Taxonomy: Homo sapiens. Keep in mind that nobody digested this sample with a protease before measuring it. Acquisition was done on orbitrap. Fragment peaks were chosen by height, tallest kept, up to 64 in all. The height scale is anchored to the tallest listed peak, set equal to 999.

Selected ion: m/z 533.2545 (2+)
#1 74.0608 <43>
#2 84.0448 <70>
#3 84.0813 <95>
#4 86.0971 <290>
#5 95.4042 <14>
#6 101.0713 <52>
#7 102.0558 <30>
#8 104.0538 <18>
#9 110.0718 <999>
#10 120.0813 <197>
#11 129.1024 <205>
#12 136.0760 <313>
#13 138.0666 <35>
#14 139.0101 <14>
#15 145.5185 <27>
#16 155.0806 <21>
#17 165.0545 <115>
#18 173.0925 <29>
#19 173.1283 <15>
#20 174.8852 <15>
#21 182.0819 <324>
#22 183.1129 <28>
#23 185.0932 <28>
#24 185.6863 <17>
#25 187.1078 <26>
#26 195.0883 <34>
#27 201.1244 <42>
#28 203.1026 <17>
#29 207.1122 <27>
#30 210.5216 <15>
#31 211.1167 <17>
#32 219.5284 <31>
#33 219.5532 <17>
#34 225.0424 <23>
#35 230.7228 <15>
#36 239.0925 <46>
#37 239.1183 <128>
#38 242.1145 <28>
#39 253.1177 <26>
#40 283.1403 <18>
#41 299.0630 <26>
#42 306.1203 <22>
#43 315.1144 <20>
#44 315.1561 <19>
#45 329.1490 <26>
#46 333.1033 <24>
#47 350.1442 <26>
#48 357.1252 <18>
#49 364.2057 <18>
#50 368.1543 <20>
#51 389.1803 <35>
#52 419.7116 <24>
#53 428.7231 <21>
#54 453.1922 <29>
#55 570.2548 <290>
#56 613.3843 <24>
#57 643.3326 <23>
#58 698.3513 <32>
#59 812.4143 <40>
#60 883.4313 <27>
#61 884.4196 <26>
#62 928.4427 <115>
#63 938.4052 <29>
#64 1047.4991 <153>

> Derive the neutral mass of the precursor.
1064.494 Da, obtained as 2 × (m/z − 1.00728).

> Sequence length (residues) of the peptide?
Residue count: 9.

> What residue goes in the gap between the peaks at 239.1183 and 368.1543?
It works out to 129.0360, which fits glutamate (E) (residue mass 129.0426).

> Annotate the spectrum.
immonium T 74.06
immonium E-H2O 84.04
immonium K-NH3 84.08
immonium E 102.06
immonium H 110.07
immonium F 120.08
immonium Y 136.08
internal PG 155.08
y1 182.08
a2 211.12
b2 239.12
internal PGS 242.11
y2 329.15
b3-H2O 350.14
b3 368.15
internal PGSF 389.18
y5 570.25
y6 698.35
b8 884.42
y8 928.44

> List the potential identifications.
{"HTEKPGSFY": "almost certain, 99%"}